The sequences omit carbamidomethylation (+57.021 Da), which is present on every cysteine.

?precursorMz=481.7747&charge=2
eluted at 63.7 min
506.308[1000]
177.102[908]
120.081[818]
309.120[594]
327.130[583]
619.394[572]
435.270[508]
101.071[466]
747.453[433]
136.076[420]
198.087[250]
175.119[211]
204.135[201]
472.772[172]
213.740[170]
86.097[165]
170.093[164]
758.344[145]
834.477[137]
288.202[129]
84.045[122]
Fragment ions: 506.31 = y4, 120.08 = Imm-F, 327.13 = b3-NH3, 619.39 = y5, 435.27 = y3, 101.07 = a1, 747.45 = y6, 198.09 = b2-H2O, 175.12 = y1, 472.77 = parent-H2O²⁺, 86.10 = Imm-L/I, 834.48 = y7, 288.20 = y2, 84.05 = Imm-Q-NH3
ID: QSQLAFLR (0.99)
Modified residues: none
Elemental formula: C43H71N13O12
Monoisotopic mass: 961.5345 Da
Precursor mass error: +0.3 ppm
Matched intensity: 68%
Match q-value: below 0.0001
Source protein: Valine--tRNA ligase (valS, A0AAD3X5E4)
Observed mass: 961.535 Da

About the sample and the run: The sample comes from Microbacterium sp. Conditions of this sample: strain: Viu2A. Digestion enzyme: trypsin. The experiment used Q Exactive HF as its mass spectrometer.